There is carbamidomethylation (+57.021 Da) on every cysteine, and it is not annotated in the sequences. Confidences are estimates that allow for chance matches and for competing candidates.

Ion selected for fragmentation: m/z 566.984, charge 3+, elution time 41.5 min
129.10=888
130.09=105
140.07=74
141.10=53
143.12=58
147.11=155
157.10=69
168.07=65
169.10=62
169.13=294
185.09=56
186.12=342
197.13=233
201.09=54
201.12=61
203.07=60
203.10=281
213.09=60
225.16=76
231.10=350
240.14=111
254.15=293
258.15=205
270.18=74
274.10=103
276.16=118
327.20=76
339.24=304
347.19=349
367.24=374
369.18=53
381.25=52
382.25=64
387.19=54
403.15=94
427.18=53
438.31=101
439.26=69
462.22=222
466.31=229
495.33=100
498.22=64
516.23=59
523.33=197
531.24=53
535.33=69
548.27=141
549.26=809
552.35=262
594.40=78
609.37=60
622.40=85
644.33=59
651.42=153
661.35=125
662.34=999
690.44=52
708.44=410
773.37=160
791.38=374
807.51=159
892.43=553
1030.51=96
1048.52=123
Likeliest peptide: GKPVGLVGVTELSDAQ[+0.9840]K (0.99)
Matched intensity: 85%
Cleavages seen: 14 of 16
Taxon: Homo sapiens
Ions assigned:
- 147.11: y1 +K
- 276.16: y2 +Q[+0.9840]
- 347.19: y3 +A
- 462.22: y4 +D
- 549.26: y5 +S
- 662.34: y6 +L
- 791.38: y7 +E
- 892.43: y8 +T
- 1048.52: y10 +GV
- 186.12: b2 +GK
- 382.25: b4 +PV
- 439.26: b5 +G
- 552.35: b6 +L
- 651.42: b7 +V
- 708.44: b8 +G
- 807.51: b9 +V
- 129.10: y1-H2O
- 130.09: y1-NH3
- 258.15: y2-H2O
- 531.24: y5-H2O
- 644.33: y6-H2O
- 773.37: y7-H2O
- 387.19: y7-H2O(2+)
- 1030.51: y10-H2O
- 169.10: b2-NH3
- 535.33: b6-NH3
- 690.44: b8-H2O
- 157.10: internal VG
- 169.13: internal PV-CO
- 197.13: internal PV
- 201.09: internal AQ[+0.9840]
- 201.12: internal VT
- 203.07: internal SD
- 203.10: internal TE-CO
- 213.09: internal TE-H2O
- 231.10: internal TE
- 254.15: internal PVG
- 270.18: internal VGL
- 274.10: internal SDA
- 327.20: internal GLVG
- 367.24: internal PVGL
- 403.15: internal SDAQ[+0.9840]
- 466.31: internal PVGLV
- 523.33: internal PVGLVG

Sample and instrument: The sample derives from Homo sapiens. Protease used: trypsin. The data were collected using HCD fragmentation.